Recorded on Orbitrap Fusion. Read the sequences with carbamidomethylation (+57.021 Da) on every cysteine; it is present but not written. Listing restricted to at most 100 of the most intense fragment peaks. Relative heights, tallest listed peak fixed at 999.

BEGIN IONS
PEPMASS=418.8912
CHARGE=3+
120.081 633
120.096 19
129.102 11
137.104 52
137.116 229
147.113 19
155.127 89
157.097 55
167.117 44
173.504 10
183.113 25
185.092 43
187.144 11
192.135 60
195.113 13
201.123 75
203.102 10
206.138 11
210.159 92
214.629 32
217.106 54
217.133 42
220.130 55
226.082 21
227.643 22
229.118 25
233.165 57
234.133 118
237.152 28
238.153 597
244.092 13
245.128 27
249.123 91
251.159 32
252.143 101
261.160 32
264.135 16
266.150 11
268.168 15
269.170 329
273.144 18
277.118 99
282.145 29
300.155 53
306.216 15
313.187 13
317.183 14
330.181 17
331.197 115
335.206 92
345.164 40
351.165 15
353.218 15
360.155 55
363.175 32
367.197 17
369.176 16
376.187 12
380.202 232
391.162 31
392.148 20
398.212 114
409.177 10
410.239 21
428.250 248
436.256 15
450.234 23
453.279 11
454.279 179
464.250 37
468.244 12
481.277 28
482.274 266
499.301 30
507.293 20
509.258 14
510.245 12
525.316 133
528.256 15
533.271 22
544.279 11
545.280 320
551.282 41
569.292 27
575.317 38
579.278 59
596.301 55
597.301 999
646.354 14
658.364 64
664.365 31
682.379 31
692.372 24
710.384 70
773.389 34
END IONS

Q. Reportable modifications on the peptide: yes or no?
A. Yes, namely a heavy SILAC label on R1 and a heavy SILAC label on K10.

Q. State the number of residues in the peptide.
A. Its length is 10 residues.

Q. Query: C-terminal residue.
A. Lysine, K.

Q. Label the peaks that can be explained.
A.
* 155.13 = y1 +K(+8)
* 269.17 = y2 +N
* 398.21 = y3 +E
* 545.28 = y4 +F
* 273.14 = y4++
* 658.36 = y5 +L
* 773.39 = y6 +D
* 509.26 = y8++ +PF
* 238.15 = b2 +R(+10)A
* 335.21 = b3 +P
* 482.27 = b4 +F
* 597.30 = b5 +D
* 710.38 = b6 +L
* 137.12 = y1-H2O
* 251.16 = y2-H2O
* 252.14 = y2-NH3
* 380.20 = y3-H2O
* 528.26 = y4-NH3
* 692.37 = b6-H2O
* 210.16 = a2
* 454.28 = a4
* 201.12 = internal DL-CO
* 217.13 = internal PF-CO
* 226.08 = internal EN-H2O
* 229.12 = internal DL
* 233.17 = internal LF-CO
* 244.09 = internal EN
* 245.13 = internal PF
* 249.12 = internal FE-CO
* 261.16 = internal LF
* 277.12 = internal FE
* 360.16 = internal PFD
* 376.19 = internal FDL
* 391.16 = internal FEN
* 120.08 = immonium F

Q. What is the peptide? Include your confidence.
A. R(+10)APFDLFENK(+8) (0.99)

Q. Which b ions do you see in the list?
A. b2, b3, b4, b5 and b6.